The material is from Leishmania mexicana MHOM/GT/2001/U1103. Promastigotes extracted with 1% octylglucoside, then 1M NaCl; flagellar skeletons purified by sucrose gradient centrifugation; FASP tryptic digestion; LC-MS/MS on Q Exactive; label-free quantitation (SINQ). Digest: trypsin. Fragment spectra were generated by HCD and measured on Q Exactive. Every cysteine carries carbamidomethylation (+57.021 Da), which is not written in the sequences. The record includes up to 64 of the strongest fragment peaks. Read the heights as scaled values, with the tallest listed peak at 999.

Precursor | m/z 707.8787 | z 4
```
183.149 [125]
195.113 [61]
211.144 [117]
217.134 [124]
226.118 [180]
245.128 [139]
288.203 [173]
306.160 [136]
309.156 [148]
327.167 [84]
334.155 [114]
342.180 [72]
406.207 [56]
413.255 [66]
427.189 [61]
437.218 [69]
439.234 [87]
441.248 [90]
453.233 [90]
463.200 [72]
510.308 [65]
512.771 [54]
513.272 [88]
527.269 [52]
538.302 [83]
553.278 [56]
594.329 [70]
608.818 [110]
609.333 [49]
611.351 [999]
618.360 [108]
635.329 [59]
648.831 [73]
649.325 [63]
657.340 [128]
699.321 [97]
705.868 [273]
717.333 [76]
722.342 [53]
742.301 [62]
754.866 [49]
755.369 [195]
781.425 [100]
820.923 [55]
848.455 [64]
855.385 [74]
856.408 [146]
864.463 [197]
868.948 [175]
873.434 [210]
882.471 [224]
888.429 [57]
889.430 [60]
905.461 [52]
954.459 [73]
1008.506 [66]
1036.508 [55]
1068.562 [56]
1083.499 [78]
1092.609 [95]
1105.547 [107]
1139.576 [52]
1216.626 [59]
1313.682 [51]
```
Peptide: KFGITAYTPIPGATPPPFVPPCSTRR
How sure: 90%
Molecular formula: C131H202N34O34S | Theoretical neutral mass: 2827.4843 Da | Error: +0.5 ppm | Bonds covered: 8 of 25 | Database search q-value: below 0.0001 | Protein match: DM10 domain-containing protein (LMXM_27_0870, E9AYY9) | Location: 372-397 | Organism: Leishmania mexicana | Observed mass: 2827.486 Da
Ion assignments:
226.118: int. PGA
327.167: int. PGAT
342.180: int. PPF
406.207: y10+++
437.218: y7++
439.234: int. PPPF
441.248: int. PPFV
538.302: b10-NH3++
608.818: y10++
618.360: b6
648.831: y11-NH3++
657.340: y11++
699.321: int. PPCSTR
705.868: y12++
781.425: b7
856.408: y7-NH3
864.463: b8-H2O
868.948: y16++
873.434: y7
882.471: b8
1092.609: b10
1216.626: y10
1313.682: y11